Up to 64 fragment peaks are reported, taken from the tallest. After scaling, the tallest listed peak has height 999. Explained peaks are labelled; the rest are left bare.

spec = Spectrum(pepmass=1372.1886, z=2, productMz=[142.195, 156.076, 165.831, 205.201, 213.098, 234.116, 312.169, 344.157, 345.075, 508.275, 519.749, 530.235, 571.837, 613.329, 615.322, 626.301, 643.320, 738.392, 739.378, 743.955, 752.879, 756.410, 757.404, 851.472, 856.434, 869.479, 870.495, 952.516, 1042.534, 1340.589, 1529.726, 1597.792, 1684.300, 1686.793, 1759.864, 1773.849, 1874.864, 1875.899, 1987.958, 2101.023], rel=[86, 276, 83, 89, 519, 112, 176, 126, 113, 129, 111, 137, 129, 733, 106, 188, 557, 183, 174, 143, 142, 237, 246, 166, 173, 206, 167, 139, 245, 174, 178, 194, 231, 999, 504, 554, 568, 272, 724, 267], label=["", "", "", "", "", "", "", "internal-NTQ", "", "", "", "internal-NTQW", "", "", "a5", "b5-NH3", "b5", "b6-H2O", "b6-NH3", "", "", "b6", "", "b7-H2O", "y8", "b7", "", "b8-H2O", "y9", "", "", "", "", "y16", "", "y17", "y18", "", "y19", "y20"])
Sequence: INTQWLLTSGTTEANAWKSTLVGHD [90%]
Mods: none
Elemental formula: C121H187N33O40
Precursor error: +0.5 ppm
Bonds covered: 7 of 24
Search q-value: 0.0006
Protein: Streptavidin (P22629)
Position in protein: 128-152
Species: Streptomyces avidinii
Neutral mass: 2742.363 Da
Cleavage: one end was not made by the enzyme
Order not shown by the fragments: I1-W5, G10-A16, K18-D25

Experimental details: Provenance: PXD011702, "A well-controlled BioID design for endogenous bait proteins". The sample derives from Homo sapiens. Recorded for this sample: strain: HCT116; material: cells; treatment: doxorubicin and biotin; dose: doxorubicin 1 µM; biotin 50 µM; time: 24 h; medium: McCoy's 5A with dialyzed FBS; extract: streptavidin enrichment of biotinylated proteins. Enzyme: trypsin. Instrument | Q Exactive. Fragments with a clear isotope pattern were recalculated as singly charged ions.